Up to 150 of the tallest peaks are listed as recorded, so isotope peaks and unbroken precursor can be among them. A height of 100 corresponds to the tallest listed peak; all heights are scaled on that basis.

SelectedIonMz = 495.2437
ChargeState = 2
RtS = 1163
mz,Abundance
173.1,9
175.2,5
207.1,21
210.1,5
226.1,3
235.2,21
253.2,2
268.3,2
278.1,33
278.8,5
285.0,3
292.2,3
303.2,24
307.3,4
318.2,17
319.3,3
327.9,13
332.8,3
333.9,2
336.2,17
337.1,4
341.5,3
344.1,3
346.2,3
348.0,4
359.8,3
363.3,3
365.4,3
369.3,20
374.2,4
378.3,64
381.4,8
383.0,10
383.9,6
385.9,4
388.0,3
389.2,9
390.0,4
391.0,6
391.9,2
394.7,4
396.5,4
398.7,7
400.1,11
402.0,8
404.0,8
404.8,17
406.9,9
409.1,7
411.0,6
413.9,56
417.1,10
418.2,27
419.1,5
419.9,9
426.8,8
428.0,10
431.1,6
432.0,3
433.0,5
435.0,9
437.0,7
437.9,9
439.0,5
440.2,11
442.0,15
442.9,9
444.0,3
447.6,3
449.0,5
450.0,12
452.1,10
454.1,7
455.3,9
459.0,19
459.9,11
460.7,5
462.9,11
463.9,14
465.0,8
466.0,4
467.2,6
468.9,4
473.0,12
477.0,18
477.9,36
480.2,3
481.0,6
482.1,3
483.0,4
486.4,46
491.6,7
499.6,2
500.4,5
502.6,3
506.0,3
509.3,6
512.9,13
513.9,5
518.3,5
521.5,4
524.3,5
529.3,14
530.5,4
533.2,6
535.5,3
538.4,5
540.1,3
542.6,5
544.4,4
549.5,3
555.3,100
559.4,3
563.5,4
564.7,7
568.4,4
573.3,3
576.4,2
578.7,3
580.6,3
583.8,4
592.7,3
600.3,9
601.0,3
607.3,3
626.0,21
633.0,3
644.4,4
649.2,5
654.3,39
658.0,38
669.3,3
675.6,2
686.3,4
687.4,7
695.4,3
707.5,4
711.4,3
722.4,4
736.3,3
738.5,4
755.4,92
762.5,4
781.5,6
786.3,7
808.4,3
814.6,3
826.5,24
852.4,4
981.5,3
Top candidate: YATVHDGAR - 0.99
PTMs: none
Molecular formula: C42H64N14O14
Mass error: +0.2 ppm
Share of listed intensity explained: 42%
Bonds covered: 7 of 8
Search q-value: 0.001
Order taken from the database: G7-A8
Identified fragments: 175.2 y1, 207.1 a2, 235.2 b2, 278.1 y5^2+, 303.2 y3, 318.2 b3-18, 327.9 y6^2+, 336.2 b3, 378.3 y7^2+, 413.9 y8^2+, 418.2 y4, 419.1 y4 isotope, 486.4 p-18^2+, 555.3 y5, 654.3 y6, 669.3 b6-18, 687.4 b6, 755.4 y7, 808.4 y8-18, 826.5 y8

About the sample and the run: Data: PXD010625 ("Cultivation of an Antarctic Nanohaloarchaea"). The sample: run type: fraction series; organism: Candidatus Nanohaloarchaeum antarcticus with Halorubrum lacusprofundi (enrichment co-culture); material: cells (whole cell protein extract); extract: SDS-PAGE gel slice, in-gel trypsin digest; fraction: gel slice 175-315 kDa. Peptides were generated by digestion with trypsin. Measured on Orbitrap Fusion Lumos. Fragment m/z values are accurate only to about 0.5.